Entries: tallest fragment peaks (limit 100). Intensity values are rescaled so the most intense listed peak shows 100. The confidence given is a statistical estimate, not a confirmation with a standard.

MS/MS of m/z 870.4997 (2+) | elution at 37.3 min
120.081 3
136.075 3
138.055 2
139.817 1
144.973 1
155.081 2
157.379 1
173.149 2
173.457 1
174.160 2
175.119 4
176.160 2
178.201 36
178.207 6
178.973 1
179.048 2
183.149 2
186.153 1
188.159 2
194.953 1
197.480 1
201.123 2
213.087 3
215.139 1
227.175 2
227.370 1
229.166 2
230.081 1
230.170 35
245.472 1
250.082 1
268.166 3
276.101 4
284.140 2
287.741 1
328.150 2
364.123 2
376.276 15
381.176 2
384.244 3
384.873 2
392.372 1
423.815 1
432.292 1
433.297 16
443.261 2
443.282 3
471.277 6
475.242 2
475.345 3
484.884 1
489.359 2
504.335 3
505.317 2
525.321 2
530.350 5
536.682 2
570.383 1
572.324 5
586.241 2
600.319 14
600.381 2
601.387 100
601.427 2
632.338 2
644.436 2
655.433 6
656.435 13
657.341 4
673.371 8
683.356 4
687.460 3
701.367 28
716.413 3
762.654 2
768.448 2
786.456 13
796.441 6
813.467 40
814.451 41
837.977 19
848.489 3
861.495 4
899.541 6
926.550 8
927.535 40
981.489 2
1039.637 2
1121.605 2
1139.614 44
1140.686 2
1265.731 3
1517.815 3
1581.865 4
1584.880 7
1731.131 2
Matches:
1. [TMT6plex]-PGSETIIPDPAGK[TMT6plex] 99%
PTMs: a TMT 6/10/11-plex tag on the N-terminus and a TMT 6/10/11-plex tag on K13
Elemental formula: C72[13C]8H132N16[15N]2O24
Precursor error: -1.3 ppm
Explained intensity: 69%
Bond coverage: 11 of 12
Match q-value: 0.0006
Source protein: Peroxiredoxin-4 (Prdx4, O08807)
Order taken from the database: P1-G2
Identified fragments: 376.276 y1 | 433.297 y2 | 504.335 y3 | 601.387 y4 | 716.413 y5 | 813.467 y6 | 926.550 y7 | 1039.637 y8 | 1140.686 y9 | 384.244 b2 | 471.277 b3 | 600.319 b4 | 701.367 b5 | 814.451 b6 | 927.535 b7 | 1139.614 b9 | 683.356 b5-H2O | 796.441 b6-H2O | 1121.605 b9-H2O | 443.282 a3 | 572.324 a4 | 673.371 a5 | 786.456 a6 | 899.541 a7 | 861.495 parent-H2O^2 | 213.087 internal PD | 215.139 internal TI | 227.175 internal II | 381.176 internal PDPA | 230.170 whole tag

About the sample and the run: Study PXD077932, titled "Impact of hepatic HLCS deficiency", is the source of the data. Derived from Mus musculus. The sample: run type: fraction series; material: liver; genotype: Hlcs floxed; time: 24 h fasted; tmt mix: eGFP-injected control and iCre-injected Hlcs liver knockout; fraction: 1. Enzyme used for proteolysis: trypsin. Which instrument and fragmentation? Orbitrap Fusion Lumos and HCD.